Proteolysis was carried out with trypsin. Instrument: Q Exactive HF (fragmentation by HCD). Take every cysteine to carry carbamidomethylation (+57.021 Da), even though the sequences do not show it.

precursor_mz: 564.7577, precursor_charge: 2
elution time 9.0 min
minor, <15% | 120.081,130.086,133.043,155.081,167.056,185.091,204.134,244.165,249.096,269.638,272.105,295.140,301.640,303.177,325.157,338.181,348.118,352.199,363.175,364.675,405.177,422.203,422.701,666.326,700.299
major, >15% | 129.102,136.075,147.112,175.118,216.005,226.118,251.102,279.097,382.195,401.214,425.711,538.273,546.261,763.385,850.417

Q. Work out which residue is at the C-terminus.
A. Arginine, symbol R.

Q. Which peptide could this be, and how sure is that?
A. DYSPQHPER (very high, 99%)

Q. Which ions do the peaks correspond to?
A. 136.075 -> immonium Y; 175.118 -> y(1); 185.091 -> int(SP); 226.118 -> int(PQ); 251.102 -> a(2); 269.638 -> y(4)²⁺; 279.097 -> b(2); 325.157 -> y(5)-NH3²⁺; 348.118 -> b(3)-H2O; 363.175 -> int(PQH); 382.195 -> y(6)²⁺; 401.214 -> y(3); 425.711 -> y(7)²⁺; 538.273 -> y(4); 666.326 -> y(5); 763.385 -> y(6); 850.417 -> y(7)

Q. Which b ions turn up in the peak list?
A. b2.

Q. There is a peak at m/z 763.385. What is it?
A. That's y(6) at m/z 763.385, in other words the last 6 residues (PQHPER), charge 1+.